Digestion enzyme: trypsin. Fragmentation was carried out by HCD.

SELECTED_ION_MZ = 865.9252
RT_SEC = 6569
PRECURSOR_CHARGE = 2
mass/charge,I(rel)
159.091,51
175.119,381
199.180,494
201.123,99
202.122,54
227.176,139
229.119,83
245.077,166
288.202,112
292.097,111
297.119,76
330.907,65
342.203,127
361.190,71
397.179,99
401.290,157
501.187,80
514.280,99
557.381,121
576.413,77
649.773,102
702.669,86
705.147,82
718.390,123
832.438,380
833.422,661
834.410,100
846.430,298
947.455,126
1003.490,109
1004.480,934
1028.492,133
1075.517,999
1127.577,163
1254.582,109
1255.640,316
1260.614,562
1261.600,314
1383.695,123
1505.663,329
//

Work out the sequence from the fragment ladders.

The uncharged mass of the precursor at m/z 865.9252 (2+) is 1729.836 Da.

y ladder as read from the C-terminus, with water plus a proton (19.018) as the base:
y1 175.119: +156.101 = R
y2 288.202: +113.083 = L/I
y3 401.290: +113.088 = L/I
y? 557.381: +156.091 = perhaps R, or G + V (order unknown)
y? 832.438: +275.057 = perhaps C(+57.02) + D (order unknown)
y? 947.455: +115.017 = D
y? 1004.480: +57.025 = G
y? 1075.517: +71.037 = A
y? 1260.614: +185.097 = perhaps A + N, or G + K, or G + Q (order unknown)
From the last y ion to the whole peptide (MH+): 470.23 = a gap (residues unknown)

Starting from a proton (1.007), the b series reads from the N-terminus:
b2 227.176: +226.169 = a gap consistent with L/I + L/I
b3 342.203: +115.027 = D

Across the two ladders, b 342.203 to the complement of y 1260.614: 129.03 = E

These steps get as far as (226.169 Da)DE(185.097 Da)AGD(275.057 Da)(156.091 Da)LLR, leaving the gaps open. Mass does not tell L from I, so L stands for either.

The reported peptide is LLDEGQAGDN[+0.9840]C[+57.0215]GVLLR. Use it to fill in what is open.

The gap of 226.169 is LL, calculated 226.168.
The gap of 185.097 is GQ, calculated 185.080.
The gap of 275.057 is N[+0.9840]C[+57.0215], calculated 275.058.
The gap of 156.091 is GV, calculated 156.090.
Peptide mass: 1729.830 Da (calculated).

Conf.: probable
Explained peaks: y1 175.119 | a2 199.180 | int LD-CO 201.123 | b2 227.176 | int LD 229.119 | int DE 245.077 | y2 288.202 | b3 342.203 | y3 401.290 | y5 557.381 | y7 832.438 | y8 947.455 | y9 1004.480 | y10 1075.517 | y12 1260.614